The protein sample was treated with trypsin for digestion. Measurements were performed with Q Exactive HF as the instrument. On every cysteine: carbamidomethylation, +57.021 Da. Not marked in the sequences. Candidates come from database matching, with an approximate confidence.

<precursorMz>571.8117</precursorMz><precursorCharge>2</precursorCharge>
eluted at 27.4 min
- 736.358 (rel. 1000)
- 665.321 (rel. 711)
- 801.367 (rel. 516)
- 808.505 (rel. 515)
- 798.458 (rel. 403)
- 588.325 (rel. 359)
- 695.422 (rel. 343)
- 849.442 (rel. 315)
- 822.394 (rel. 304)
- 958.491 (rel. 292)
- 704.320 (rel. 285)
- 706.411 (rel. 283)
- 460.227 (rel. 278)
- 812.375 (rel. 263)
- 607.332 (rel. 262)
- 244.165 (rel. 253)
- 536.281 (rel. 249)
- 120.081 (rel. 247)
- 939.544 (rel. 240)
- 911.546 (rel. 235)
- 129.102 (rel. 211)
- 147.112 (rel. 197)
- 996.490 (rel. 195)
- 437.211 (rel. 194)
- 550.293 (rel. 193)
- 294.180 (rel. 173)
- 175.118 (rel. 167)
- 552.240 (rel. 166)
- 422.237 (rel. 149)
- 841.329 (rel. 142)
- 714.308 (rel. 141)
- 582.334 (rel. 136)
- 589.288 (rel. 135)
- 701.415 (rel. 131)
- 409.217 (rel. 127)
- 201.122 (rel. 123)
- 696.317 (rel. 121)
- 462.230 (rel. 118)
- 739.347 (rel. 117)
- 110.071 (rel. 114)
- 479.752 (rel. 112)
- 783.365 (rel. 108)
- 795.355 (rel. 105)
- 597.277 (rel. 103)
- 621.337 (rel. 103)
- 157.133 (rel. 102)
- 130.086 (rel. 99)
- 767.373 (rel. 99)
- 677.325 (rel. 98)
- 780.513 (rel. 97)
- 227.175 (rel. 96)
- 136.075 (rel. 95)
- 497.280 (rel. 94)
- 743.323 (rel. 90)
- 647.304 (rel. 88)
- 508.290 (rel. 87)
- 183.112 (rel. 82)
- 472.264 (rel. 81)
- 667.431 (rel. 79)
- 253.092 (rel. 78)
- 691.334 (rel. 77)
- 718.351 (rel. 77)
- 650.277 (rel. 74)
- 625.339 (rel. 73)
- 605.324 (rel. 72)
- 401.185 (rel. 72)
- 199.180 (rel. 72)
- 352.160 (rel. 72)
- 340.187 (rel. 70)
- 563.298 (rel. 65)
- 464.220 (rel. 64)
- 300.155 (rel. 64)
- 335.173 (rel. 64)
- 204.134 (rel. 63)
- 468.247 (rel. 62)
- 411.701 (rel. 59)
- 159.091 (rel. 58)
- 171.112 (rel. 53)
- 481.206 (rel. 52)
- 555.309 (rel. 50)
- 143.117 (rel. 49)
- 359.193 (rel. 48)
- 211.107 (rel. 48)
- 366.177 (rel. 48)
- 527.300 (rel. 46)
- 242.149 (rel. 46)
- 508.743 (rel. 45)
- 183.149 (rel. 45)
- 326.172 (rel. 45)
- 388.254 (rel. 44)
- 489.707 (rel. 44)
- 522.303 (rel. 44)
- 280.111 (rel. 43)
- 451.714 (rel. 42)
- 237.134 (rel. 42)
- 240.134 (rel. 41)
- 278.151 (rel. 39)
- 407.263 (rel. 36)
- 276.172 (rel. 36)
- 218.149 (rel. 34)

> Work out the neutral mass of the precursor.
1141.609 Da, calculated as (m/z − 1.00728) × 2.

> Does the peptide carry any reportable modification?
No modification to report.

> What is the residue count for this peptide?
Number of residues: 10.

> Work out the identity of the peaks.
  147.112 y1
  294.180 y2
  407.263 y3
  706.411 y6
  422.237 y7^2+
  958.491 y8
  479.752 y8^2+
  300.155 b3
  437.211 b4
  536.281 b5
  665.321 b6
  736.358 b7
  849.442 b8
  129.102 y1-H2O
  130.086 y1-NH3
  647.304 b6-H2O
  718.351 b7-H2O
  157.133 a2
  409.217 a4
  563.298 precursor-NH3^2+
  352.160 int(DHV)
  366.177 int(LDH)
  110.071 imm(H)
  120.081 imm(F)

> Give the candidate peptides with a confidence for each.
  ALDHVEALFK (prob. 99%)

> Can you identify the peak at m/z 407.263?
m/z 407.263 is identified as y3, representing the last 3 residues (LFK), charge 1+.

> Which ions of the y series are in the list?
y1, y2, y3, y6, y7 and y8.